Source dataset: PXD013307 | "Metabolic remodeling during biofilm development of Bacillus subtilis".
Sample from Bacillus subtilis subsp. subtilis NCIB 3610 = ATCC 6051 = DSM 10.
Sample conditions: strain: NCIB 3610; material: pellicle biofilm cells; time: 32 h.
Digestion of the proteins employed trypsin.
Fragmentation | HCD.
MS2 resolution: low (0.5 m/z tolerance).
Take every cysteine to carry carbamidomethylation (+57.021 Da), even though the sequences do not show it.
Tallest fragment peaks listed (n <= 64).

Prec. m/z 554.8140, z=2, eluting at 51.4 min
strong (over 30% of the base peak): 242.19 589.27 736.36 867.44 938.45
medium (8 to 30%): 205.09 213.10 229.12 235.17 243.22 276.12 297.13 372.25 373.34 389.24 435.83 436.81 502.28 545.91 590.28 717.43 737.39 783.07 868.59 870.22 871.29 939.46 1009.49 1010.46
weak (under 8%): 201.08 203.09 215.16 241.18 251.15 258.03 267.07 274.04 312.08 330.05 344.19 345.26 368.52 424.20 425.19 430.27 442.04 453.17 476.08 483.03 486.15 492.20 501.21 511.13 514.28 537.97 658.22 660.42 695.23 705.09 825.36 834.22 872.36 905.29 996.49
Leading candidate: VAAMFSILTR (99%)
Molecular formula: C50H85N13O13S
Taxon: Bacillus subtilis
Order taken from the database: T9-R10
Labelled peaks: 736.36 y6, 938.45 y8, 589.27 y5, 242.19 b3, 867.44 y7, 939.46 y8+i, 1009.49 y9, 737.39 y6+i, 389.24 y3, 502.28 y4, 1010.46 y9+i, 276.12 y2, 590.28 y5+i, 868.59 y7+i, 373.34 b4, 545.91 p-H2O^2, 372.25 y3-NH3, 492.20 a5, 258.03 y2-H2O